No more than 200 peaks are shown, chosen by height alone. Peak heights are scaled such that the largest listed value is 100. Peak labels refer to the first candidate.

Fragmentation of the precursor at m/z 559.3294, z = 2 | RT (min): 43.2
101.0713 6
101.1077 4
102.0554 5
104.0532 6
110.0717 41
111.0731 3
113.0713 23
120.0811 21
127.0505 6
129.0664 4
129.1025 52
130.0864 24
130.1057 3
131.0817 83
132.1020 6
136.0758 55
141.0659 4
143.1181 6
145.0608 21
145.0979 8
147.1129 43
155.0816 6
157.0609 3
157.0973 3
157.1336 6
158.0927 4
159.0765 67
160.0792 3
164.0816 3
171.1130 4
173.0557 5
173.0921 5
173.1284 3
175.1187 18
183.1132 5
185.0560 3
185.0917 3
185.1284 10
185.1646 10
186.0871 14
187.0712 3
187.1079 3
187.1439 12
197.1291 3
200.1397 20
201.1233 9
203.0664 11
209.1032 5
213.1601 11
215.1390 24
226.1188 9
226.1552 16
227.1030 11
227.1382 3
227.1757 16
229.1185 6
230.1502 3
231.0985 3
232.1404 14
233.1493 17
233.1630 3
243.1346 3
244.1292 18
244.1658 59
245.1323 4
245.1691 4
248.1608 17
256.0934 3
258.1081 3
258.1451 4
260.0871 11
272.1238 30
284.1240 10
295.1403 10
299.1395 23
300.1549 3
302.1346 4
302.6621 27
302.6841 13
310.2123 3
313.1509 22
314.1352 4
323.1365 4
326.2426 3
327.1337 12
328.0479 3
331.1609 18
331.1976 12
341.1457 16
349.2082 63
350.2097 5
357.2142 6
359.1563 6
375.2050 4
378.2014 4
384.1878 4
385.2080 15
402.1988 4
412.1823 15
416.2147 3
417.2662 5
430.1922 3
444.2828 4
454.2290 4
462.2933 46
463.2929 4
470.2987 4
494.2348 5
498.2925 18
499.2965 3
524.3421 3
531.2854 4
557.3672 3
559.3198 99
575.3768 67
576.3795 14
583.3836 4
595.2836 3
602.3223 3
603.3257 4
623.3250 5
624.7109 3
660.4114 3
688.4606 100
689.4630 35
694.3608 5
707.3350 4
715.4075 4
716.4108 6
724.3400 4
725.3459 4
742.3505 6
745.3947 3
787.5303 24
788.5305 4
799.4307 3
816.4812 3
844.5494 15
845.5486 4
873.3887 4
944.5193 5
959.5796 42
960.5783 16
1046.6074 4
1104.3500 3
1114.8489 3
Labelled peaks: 147.1129 is y1+ +K; 248.1608 is y2+ +T; 349.2082 is y3+ +T; 462.2933 is y4+ +I; 575.3768 is y5+ +I; 688.4606 is y6+ +I; 787.5303 is y7+ +V; 844.5494 is y8+ +G; 959.5796 is y9+ +N(deam); 1046.6074 is y10+ +S; 159.0765 is b2+ +AS; 430.1922 is b5+ +N(deam)GV; 129.1025 is y1-H2O+; 130.0864 is y1-NH3+; 230.1502 is y2-H2O+; 331.1976 is y3-H2O+; 444.2828 is y4-H2O+; 557.3672 is y5-H2O+; 141.0659 is b2-H2O+; 256.0934 is b3-H2O+; 412.1823 is b5-H2O+; 131.0817 is a2+; 402.1988 is a5+; 260.0871 is int SN(deam)G; 272.1238 is int N(deam)GV; 326.2426 is int VII; 359.1563 is int SN(deam)GV; 385.2080 is int N(deam)GVI; 101.1077 is imm(K); 130.1057 is y1-H2O+ isotope; 160.0792 is b2+ isotope; 350.2097 is y3+ isotope; 463.2929 is y4+ isotope; 576.3795 is y5+ isotope; 689.4630 is y6+ isotope; 788.5305 is y7+ isotope; 845.5486 is y8+ isotope; 960.5783 is y9+ isotope
Sequence: ASN(deam)GVIIITTK
Estimated probability: 90%
Alternatives: ASN(deam)GVILITTK (5%)
Mass alone cannot separate the I and L versions.
Explained intensity: 45%
Backbone bonds with an ion: 10 of 10
Measured neutral mass: 1116.644 Da

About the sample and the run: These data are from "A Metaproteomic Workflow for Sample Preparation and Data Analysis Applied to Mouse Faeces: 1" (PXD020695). Sample details: organism: mouse gut metagenome; material: faeces. The protease used was trypsin. Measured on Q Exactive HF (HCD).